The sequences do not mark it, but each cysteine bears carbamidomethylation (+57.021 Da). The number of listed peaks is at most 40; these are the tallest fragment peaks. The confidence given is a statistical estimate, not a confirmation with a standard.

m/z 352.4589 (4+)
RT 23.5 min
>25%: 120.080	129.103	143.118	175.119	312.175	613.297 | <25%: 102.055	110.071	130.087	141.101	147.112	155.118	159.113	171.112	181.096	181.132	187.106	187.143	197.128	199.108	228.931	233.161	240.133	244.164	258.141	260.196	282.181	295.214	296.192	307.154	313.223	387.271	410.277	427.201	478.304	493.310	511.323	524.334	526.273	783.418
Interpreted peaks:
175.119: y1
312.175: y2
427.201: y3
526.273: y4
613.297: y5
307.154: y5^2
783.418: y7
313.223: b3
410.277: b4
511.323: b5
295.214: b3-H2O
296.192: b3-NH3
197.128: b4-NH3^2
493.310: b5-H2O
143.118: int(IG-CO)
159.113: int(SV-CO)
171.112: int(IG)
181.096: int(PT-H2O)
187.106: int(SV)
199.108: int(PT)
282.181: int(LAP)
110.071: H immonium
Match: KLAPTIGISVDHR - 99%
Molecular formula: C62H107N19O18 | Precursor error: +1.7 ppm | Intensity explained: 72% | Cleavages seen: 9 of 12 | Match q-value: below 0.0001 | Precursor neutral mass: 1405.806 Da | Order not fixed by the main ion series: K1-A3, G7-I8

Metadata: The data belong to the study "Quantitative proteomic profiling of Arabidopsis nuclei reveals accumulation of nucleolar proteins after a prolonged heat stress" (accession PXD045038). The sample was obtained from Arabidopsis thaliana. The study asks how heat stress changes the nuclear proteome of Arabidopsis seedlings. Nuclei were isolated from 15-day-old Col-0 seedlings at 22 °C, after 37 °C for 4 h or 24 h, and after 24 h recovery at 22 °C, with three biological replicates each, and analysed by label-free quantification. The sample: strain: Col-0; material: seedling nuclei; time: 15-day-old seedlings; medium: MS medium with 1% sucrose; extract: nuclear protein extract. The enzyme used for digestion was trypsin. Spectra from Q Exactive Plus.